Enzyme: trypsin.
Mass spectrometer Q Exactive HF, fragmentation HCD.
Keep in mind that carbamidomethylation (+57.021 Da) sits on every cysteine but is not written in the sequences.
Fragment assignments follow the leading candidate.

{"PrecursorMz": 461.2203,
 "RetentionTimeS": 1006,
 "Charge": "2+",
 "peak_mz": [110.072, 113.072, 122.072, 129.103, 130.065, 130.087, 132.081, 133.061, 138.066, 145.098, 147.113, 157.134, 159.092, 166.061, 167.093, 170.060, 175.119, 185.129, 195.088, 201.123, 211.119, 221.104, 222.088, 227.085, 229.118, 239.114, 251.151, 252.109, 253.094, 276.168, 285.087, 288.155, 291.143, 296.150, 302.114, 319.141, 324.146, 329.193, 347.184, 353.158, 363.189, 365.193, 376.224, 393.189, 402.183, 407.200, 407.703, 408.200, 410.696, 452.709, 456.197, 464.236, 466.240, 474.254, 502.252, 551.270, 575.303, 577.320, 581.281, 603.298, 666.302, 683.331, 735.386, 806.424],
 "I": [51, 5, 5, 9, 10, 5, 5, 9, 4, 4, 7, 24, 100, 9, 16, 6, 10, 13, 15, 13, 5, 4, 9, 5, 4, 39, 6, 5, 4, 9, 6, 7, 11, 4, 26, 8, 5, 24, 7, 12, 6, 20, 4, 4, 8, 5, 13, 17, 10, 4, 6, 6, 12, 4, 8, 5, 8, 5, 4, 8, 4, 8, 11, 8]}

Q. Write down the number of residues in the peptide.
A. It has 7 residues.

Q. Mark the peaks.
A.
  133.06 y1
  319.14 y2
  456.20 y3
  683.33 y5
  410.70 y6^2+
  239.11 b2
  353.16 b3
  466.24 b4
  603.30 b5
  302.11 y2-NH3
  551.27 y4-H2O
  666.30 y5-NH3
  402.18 y6-NH3^2+
  221.10 b2-H2O
  211.12 a2
  575.30 a5
  452.71 parent-NH3^2+
  251.15 int(LH)
  252.11 int(HN)
  296.15 int(HW-CO)
  324.15 int(HW)
  365.19 int(HNL)
  502.25 int(HNLH)
  110.07 imm H
  159.09 imm W

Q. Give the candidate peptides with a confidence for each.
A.
1. THNLHWN 98%

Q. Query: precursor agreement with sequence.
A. Computed m/z 461.2199, giving +0.8 ppm error.